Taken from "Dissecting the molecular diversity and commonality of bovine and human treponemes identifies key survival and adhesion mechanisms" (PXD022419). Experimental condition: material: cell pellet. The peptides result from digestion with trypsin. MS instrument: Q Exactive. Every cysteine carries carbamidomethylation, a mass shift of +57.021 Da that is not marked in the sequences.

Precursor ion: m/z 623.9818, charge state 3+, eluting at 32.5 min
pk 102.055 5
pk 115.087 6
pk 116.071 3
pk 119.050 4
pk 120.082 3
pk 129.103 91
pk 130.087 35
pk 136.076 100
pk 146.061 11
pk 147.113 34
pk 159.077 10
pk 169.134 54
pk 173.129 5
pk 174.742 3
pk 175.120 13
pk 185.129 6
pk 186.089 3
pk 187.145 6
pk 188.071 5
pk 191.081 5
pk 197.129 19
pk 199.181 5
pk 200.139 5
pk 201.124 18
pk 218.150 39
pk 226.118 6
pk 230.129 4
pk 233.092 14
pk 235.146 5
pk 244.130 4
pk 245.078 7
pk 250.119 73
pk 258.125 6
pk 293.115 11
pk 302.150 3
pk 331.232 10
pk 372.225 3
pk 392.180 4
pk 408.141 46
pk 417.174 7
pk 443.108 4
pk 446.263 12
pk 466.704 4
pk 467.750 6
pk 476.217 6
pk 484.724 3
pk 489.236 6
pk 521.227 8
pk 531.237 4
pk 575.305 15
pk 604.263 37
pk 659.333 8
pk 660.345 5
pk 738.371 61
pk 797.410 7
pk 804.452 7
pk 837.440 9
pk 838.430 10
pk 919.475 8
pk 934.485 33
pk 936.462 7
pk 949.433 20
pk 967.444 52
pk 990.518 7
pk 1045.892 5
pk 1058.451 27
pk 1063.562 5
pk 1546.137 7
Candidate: NYKDKTGEPVYEDIAK
Chance of being right: 99%
Modifications: none
Chemical formula: C83H128N20O29
Theoretical neutral mass: 1868.9156 Da
Precursor mass error: +4.3 ppm
Matched intensity: 71%
Backbone bonds with an ion: 8 of 15
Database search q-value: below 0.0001
Precursor neutral mass: 1868.924 Da
Ion assignments:
136.08: Y immonium
129.10: y1-H2O+
250.12: a2+
738.37: y6+
169.13: int. PV-CO
408.14: int. YED
218.15: y2+
604.26: int. PVYED
130.09: y1-NH3+
147.11: y1+
934.49: y8+
197.13: int. PV
201.12: y2-NH3+
575.31: y5+
446.26: y4+
293.12: int. YE
159.08: int. TG
331.23: y3+
837.44: y7+
521.23: int. YEDI
245.08: int. ED
467.75: y8++
489.24: int. EPVY
185.13: int. IA
200.14: y2-H2O+
102.06: E immonium
244.13: int. KD
392.18: int. VYE
372.23: int. KDK